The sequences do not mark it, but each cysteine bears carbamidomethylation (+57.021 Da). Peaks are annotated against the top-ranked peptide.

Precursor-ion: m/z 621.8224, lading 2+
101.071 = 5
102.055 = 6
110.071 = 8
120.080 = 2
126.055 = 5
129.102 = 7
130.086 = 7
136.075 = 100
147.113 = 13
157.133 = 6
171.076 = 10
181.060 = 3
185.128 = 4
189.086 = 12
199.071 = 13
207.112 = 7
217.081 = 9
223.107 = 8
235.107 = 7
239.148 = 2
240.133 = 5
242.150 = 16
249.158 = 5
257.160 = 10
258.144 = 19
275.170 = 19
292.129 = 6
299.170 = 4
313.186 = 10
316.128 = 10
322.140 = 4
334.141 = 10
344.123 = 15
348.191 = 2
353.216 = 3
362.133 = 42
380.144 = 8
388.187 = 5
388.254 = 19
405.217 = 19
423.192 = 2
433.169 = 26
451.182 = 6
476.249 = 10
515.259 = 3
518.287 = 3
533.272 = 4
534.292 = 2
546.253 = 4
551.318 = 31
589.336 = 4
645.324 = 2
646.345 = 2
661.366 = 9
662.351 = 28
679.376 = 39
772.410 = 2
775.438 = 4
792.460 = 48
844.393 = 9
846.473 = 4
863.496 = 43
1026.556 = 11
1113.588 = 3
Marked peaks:
ion	m/z
y1	147.113
y2	275.170
y3	388.254
y4	551.318
y5	679.376
y6	792.460
y7	863.496
y8	1026.556
y9	1113.588
b2	217.081
b3	380.144
b4	451.182
y1-18	129.102
y1-17	130.086
y2-18	257.160
y2-17	258.144
y4-17	534.292
y5-17	662.351
y6-17	775.438
y7-17	846.473
b2-18	199.071
b3-18	362.133
b4-18	433.169
b5-18	546.253
a1	102.055
a2	189.086
int(AI-28)	157.133
int(AI)	185.128
int(YA-28)	207.112
int(YA)	235.107
int(IQ)	242.150
int(QY)	292.129
int(AIQ)	313.186
int(SYA)	322.140
int(YAI)	348.191
int(YAIQ)	476.249
int(QYLQ)	533.272
imm. Q	101.071
imm. Y	136.075
Hits:
1) ESYAIQYLQK | secure, 99%
Modifications: none
Formula: C57H87N13O18
Calculated mass: 1241.6292 Da
Explained intensity: 80%
Bond coverage: 9 of 9
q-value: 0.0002
Measured neutral mass: 1241.630 Da

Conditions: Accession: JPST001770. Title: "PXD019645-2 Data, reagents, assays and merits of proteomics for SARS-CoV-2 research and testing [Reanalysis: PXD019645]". Digestion was done with trypsin. The mass spectrometer used for acquisition was Orbitrap Fusion Lumos.